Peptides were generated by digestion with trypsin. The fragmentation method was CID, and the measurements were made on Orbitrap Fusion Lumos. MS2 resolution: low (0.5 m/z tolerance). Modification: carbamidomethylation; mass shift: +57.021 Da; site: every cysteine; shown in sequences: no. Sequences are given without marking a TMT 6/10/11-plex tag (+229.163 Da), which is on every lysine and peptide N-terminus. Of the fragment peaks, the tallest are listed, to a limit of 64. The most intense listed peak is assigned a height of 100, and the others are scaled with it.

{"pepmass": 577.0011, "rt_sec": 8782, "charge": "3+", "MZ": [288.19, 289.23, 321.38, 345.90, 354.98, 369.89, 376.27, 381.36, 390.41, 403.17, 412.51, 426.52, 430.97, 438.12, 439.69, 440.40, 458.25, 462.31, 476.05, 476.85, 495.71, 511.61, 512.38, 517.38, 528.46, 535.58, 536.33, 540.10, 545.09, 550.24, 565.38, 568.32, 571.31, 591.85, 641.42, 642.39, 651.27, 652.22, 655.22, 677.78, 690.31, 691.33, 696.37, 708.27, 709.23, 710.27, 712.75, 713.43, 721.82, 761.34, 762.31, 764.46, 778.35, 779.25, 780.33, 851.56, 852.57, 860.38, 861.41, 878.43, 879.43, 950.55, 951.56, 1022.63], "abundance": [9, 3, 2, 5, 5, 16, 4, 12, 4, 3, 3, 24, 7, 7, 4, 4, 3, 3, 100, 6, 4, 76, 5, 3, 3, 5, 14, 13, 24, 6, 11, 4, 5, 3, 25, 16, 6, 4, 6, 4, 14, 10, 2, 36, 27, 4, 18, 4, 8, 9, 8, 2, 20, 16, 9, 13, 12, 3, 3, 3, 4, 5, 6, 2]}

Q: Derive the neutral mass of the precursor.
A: Multiplying (m/z − 1.00728) by 3 gives a neutral mass of 1727.981 Da.

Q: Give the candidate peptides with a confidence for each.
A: LQGLPIVAGTM(+15.99)DIR
Est. probability: 99%

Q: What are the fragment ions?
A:
b7^2+	476.05
b8^2+	511.61
y6	708.27
b4	641.42
y10^2+	545.09
b13^2+	778.35
b5^2+	369.89
y6-18	690.31
b6	851.56
b9^2+	540.10
y7-18^2+	381.36
y7-18	761.34
y2	288.19
b12^2+	721.82
y5	651.27
y4	550.24
b7	950.55
y8^2+	439.69
y3	403.17
b3	528.46
y8-18	860.38
y8	878.43

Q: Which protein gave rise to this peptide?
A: RNA-binding protein 12 (RBM12, Q9NTZ6), residues 7 to 20.

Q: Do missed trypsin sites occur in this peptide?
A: No missed sites.

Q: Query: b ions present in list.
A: b3, b4, b5, b6, b7, b8, b9, b12 and b13.

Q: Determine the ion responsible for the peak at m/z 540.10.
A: Ion: b9^2+. m/z: 540.10. Corresponds to the first 9 residues (LQGLPIVAG), charge 2+.